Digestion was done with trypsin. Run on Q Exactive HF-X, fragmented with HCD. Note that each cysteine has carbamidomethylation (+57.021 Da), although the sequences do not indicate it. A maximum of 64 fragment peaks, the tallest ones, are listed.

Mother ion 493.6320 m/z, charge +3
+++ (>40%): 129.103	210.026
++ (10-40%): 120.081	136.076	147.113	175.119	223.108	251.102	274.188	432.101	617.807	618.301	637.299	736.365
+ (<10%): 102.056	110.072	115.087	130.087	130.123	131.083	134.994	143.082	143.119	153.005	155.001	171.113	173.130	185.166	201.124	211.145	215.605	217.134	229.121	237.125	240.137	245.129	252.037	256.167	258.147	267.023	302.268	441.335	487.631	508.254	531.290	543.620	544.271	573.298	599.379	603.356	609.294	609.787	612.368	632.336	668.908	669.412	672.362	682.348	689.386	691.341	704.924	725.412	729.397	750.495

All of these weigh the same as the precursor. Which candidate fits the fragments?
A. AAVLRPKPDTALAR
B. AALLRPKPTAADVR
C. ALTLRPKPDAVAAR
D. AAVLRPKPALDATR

It's B: AALLRPKPTAADVR.

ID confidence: very strong, 99%
Explained peaks:
175.119,y1
274.188,y2
531.290,y5
632.336,y6
729.397,y7
612.368,y11^2+
668.908,y12^2+
143.082,b2
256.167,b3
750.495,b7
603.356,b12^2+
115.087,a2
487.631,prec-18^3+
669.412,y12^2+ isotope